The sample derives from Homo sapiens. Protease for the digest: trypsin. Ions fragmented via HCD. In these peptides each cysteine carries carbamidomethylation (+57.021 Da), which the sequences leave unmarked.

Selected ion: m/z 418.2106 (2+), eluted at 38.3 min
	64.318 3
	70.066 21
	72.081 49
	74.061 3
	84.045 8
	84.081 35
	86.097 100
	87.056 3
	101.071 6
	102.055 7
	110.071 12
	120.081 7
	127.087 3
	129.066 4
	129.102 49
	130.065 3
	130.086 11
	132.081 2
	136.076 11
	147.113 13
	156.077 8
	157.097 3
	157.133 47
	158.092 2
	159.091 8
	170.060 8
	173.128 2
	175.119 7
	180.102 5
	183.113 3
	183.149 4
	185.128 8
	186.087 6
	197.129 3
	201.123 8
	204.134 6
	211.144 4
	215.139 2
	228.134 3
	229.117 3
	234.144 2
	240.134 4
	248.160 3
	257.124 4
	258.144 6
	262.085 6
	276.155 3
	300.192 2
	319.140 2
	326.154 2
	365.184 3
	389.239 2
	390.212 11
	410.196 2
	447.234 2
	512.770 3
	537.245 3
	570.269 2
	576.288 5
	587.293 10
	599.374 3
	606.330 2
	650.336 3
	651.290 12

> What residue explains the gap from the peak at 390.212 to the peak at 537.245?
A gap of 147.033 fits methionine (M) with oxidation, residue mass 147.035.

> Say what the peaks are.
84.081: imm K-NH3; 86.097: imm L/I; 87.056: imm N; 129.102: y1-H2O+; 130.086: y1-NH3+; 147.113: y1+; 157.133: a2+; 159.091: imm W; 185.128: b2+; 204.134: y2+; 326.154: y5++; 390.212: y3+; 537.245: y4+; 587.293: y5-CH4SO+; 651.290: y5+

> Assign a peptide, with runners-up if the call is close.
ALNM(+15.99)WGK 98%

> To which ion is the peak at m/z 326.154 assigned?
m/z 326.154 is identified as y5++, representing the last 5 residues (NMWGK), charge 2+.

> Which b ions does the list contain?
b2.

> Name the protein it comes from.
Matrilysin (MMP7, P09237), residues 132 to 138.